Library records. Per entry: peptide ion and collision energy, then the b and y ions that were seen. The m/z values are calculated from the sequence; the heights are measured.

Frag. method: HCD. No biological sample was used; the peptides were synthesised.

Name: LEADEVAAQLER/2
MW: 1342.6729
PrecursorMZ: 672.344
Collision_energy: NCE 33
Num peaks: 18
175.12 188 y1
243.13 667 b2
304.16 66 y2
314.17 106 b3
417.25 96 y3
429.20 107 b4
545.30 133 y4
558.24 62 b5
616.34 413 y5
657.31 14 b6
687.38 999 y6
728.35 11 b7
786.45 456 y7
915.49 246 y8
927.44 11 b9
1030.52 312 y9
1101.55 676 y10
1230.60 77 y11

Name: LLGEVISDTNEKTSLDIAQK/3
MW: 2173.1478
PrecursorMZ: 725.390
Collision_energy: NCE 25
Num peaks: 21
147.11 70 y1
227.18 291 b2
275.17 35 y2
284.20 57 b3
346.21 50 y3
413.24 110 b4
459.29 56 y4
512.31 94 b5
574.32 19 y5
625.39 33 b6
674.36 44 y12^2
731.87 58 y13^2
774.44 19 y7
775.39 302 y14^2
827.45 20 b8
831.93 454 y15^2
875.48 29 y8
881.47 323 y16^2
945.99 58 y17^2
974.50 999 y18^2
1031.04 96 y19^2

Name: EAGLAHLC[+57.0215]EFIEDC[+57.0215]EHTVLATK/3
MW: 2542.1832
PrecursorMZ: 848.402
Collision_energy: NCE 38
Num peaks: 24
147.11 999 y1
201.09 191 b2
248.16 911 y2
258.11 462 b3
319.20 644 y3
371.19 150 b4
385.23 89 y7^2
432.28 399 y4
442.23 77 b5
529.77 56 y9^2
531.35 223 y5
579.29 679 b6
587.28 55 y10^2
632.40 356 y6
692.37 521 b7
769.46 265 y7
852.40 324 b8
956.40 101 b16^2
981.45 617 b9
1006.93 70 b17^2
1128.51 507 b10
1173.56 176 y10
1241.60 83 b11
1302.60 202 y11

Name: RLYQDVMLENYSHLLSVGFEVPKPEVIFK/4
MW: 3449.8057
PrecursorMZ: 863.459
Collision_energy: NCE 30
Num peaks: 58
147.11 357 y1
217.13 22 b3^2
294.18 514 y2
388.21 60 b6^2
407.27 103 y3
430.77 36 y7^2
433.26 23 b3
453.73 42 b7^2
479.29 673 y8^2
506.33 81 y4
510.27 73 b8^2
528.83 263 y9^2
561.31 46 b4
574.79 72 b9^2
593.35 33 y10^2
631.81 57 b10^2
647.04 147 y17^3
676.05 64 y18^3
676.34 229 b5
695.39 98 y12^2
707.03 27 b18^3
713.35 86 b11^2
730.41 69 y19^3
732.43 614 y6
744.93 51 y13^2
756.86 33 b12^2
768.42 83 y20^3
775.41 169 b6
788.44 121 y14^2
825.39 250 b13^2
844.98 310 y15^2
860.52 83 y7
881.93 312 b14^2
901.53 151 y16^2
906.45 274 b7
938.47 355 b15^2
939.49 180 b24^3
957.58 999 y8
970.06 105 y17^2
981.99 169 b16^2
982.50 215 b25^3
1013.57 130 y18^2
1019.53 117 b8
1031.52 91 b17^2
1053.22 35 b27^3
1056.65 93 y9
1060.04 321 b18^2
1133.57 143 b19^2
1148.58 129 b9
1152.13 53 y20^2
1185.69 61 y10
1198.09 486 b20^2
1216.65 43 y21^2
1247.63 358 b21^2
1262.62 80 b10
1389.78 37 y12
1425.68 51 b11
1512.72 72 b12

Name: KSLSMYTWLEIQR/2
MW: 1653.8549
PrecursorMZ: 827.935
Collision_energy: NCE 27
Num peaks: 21
175.12 201 y1
216.13 187 b2
303.18 133 y2
329.22 187 b3
416.26 376 y3
545.30 325 y4
547.29 284 b5
658.39 302 y5
710.35 208 b6
811.40 238 b7
844.47 438 y6
945.52 827 y7
997.48 125 b8
1108.58 999 y8
1110.57 132 b9
1239.61 575 b10
1239.62 575 y9
1326.65 732 y10
1352.69 85 b11
1439.74 410 y11
1526.77 673 y12

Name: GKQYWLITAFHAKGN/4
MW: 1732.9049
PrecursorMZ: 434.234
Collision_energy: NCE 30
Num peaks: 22
133.06 156 y1
186.12 161 b2
190.08 50 y2
263.64 125 y5^2
314.18 134 b3
332.17 106 b5^2
337.17 242 y6^2
372.69 253 y7^2
388.71 50 b6^2
389.21 345 y4
423.22 999 y8^2
449.24 70 b11^3
477.25 208 b4
479.76 550 y9^2
526.27 357 y5
536.30 164 y10^2
663.32 219 b5
673.34 270 y6
673.36 270 b11^2
744.38 230 y7
776.41 71 b6
845.43 406 y8

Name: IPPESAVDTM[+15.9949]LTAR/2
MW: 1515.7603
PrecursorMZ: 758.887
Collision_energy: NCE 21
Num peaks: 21
175.12 7 y1
211.14 195 b2
246.16 6 y2
308.20 10 b3
347.20 7 y3
437.24 17 b4
524.27 13 b5
595.31 30 b6
653.82 192 y12^2
694.38 27 b7
702.35 999 y13^2
708.37 27 y6
809.40 18 b8
823.40 33 y7
922.47 34 y8
993.50 17 y9
1057.49 5 b10
1080.54 29 y10
1209.58 10 y11
1306.63 291 y12
1342.66 4 b13

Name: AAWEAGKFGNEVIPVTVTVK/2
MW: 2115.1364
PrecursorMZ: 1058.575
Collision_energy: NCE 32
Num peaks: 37
143.08 6 b2
147.11 99 y1
246.18 111 y2
329.16 140 b3
347.23 291 y3
446.30 112 y4
458.20 228 b4
529.24 162 b5
547.34 225 y5
581.27 50 b11^2
586.26 112 b6
630.80 67 b12^2
646.41 12 y6
687.35 33 b13^2
714.36 92 b7
735.87 8 b14^2
743.47 999 y7
765.95 74 y14^2
794.46 99 y15^2
829.98 102 y16^2
856.55 151 y8
861.43 205 b8
894.50 57 y17^2
918.45 53 b9
955.62 85 y9
987.54 66 y18^2
1032.49 33 b10
1084.66 46 y10
1161.53 70 b11
1198.70 57 y11
1255.73 207 y12
1260.60 98 b12
1373.68 361 b13
1402.79 191 y13
1569.81 24 b15
1587.91 40 y15
1658.95 10 y16

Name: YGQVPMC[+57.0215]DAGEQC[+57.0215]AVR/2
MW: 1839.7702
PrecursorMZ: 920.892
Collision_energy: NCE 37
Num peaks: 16
175.12 167 y1
221.09 176 b2
274.19 58 y2
345.22 36 y3
349.15 637 b3
448.22 41 b4
633.31 108 y5
697.29 54 y12^2
762.36 33 y6
819.38 169 y7
890.41 472 y8
1005.44 134 y9
1165.47 232 y10
1296.51 155 y11
1393.57 999 y12
1492.63 44 y13

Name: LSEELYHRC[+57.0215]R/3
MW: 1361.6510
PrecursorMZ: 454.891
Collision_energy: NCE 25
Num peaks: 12
175.12 4 y1
201.12 51 b2
246.13 1 y3^2
314.66 4 y4^2
330.17 1 b3
335.15 2 y2
396.19 18 y5^2
452.73 44 y6^2
459.21 3 b4
517.25 92 y7^2
581.77 449 y8^2
625.29 999 y9^2